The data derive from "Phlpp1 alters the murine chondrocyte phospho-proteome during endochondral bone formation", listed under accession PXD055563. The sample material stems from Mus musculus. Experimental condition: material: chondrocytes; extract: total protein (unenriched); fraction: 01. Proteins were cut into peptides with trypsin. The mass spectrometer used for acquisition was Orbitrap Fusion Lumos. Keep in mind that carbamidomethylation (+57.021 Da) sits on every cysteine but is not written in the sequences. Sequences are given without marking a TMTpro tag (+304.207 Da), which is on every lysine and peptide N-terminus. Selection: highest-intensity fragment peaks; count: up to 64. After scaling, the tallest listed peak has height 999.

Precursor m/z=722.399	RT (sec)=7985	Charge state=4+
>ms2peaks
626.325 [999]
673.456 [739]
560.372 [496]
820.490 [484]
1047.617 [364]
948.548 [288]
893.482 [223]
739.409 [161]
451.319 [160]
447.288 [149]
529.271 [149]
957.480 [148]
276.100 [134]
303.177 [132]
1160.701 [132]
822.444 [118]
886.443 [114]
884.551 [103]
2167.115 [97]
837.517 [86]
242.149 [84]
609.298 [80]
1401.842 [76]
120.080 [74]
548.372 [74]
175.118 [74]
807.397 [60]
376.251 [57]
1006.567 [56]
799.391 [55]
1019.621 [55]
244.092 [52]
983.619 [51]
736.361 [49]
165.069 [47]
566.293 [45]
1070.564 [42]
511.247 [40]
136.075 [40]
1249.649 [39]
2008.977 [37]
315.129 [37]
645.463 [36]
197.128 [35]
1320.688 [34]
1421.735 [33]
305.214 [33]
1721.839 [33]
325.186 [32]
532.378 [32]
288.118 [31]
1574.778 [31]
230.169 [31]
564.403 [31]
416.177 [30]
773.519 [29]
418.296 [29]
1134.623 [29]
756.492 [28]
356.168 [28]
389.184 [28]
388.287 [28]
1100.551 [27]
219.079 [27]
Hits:
1) AALIM[Oxidation]QVLQLTADQIAM[Oxidation]LPPEQR: 99%
Modifications: oxidation on M5 and oxidation on M17
Theoretical neutral mass: 2885.5679 Da
Share of listed intensity explained: 83%
Cleavages seen: 17 of 22
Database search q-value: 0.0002
Neutral mass: 2885.567 Da
Order not fixed by the main ion series: Q9-L10, T11-Q14, P20-E21
Labelled peaks:
y1	175.118
y2	303.177
y4	529.271
y5	626.325
y6	739.409
y7	886.443
y8	957.480
y9	1070.564
b1	376.251
b2	447.288
b3	560.372
b4	673.456
b5	820.490
b6	948.548
b7	1047.617
b8	1160.701
b10	1401.842
y5-NH3	609.298
y7-CH4SO	822.444
y8-CH4SO	893.482
y9-CH4SO	1006.567
y10-CH4SO	1134.623
y11-CH4SO	1249.649
y12-CH4SO	1320.688
y13-CH4SO	1421.735
b5-CH4SO	756.492
b6-CH4SO	884.551
b7-CH4SO	983.619
a3	532.378
a4	645.463
a7	1019.621
internal AM[Oxidation]	219.079
internal LQ	242.149
internal DQ	244.092
internal M[Oxidation]Q	276.100
internal TAD	288.118
internal ADQ	315.129
internal IM[Oxidation]Q	389.184
internal TADQ	416.177
tag ion	305.214